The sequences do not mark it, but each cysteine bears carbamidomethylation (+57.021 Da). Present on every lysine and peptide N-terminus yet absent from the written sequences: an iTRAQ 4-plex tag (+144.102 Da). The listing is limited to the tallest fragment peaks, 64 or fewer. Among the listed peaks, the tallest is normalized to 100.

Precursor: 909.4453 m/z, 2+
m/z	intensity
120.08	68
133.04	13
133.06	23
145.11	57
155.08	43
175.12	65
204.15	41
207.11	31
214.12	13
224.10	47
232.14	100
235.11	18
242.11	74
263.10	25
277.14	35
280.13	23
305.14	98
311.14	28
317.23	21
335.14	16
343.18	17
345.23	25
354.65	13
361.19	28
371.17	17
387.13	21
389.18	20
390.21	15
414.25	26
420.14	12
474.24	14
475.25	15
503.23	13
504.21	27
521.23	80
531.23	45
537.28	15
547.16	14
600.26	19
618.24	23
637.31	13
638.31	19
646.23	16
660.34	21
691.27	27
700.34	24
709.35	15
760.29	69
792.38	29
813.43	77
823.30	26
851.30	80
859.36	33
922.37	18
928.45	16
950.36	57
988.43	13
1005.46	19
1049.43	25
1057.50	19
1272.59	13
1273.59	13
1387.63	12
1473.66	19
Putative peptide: SISNNTEDIYFSQR
Confidence in the match: 99%
Precursor error: +2.6 ppm | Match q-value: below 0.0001 | From protein: Hydrocephalus-inducing protein (Hydin, Q80W93) | Location: 1611-1624 | Taxon: Mus musculus | Observed mass: 1816.876 Da | Residues the ladder does not order: S3-N4, S12-Q13
Peak annotations: {"232.14": "b(1)", "813.43": "y(6)", "120.08": "Imm-F", "175.12": "y(1)", "145.11": "whole tag", "204.15": "a(1)", "414.25": "b(3)-H2O", "345.23": "b(2)", "700.34": "y(5)", "317.23": "a(2)", "660.34": "b(5)", "1057.50": "y(8)", "1005.46": "b(8)", "1473.66": "y(12)", "928.45": "y(7)", "390.21": "y(3)", "537.28": "y(4)", "1273.59": "y(10)+i", "1272.59": "y(10)", "988.43": "b(8)-NH3"}

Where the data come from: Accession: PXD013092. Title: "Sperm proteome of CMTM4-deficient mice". Species sampled: Mus musculus. Sample details: material: sperm; itraq mix: Cmtm4 knockout and wild type. Proteolysis was carried out with trypsin. Mass spectrometer: Q Exactive.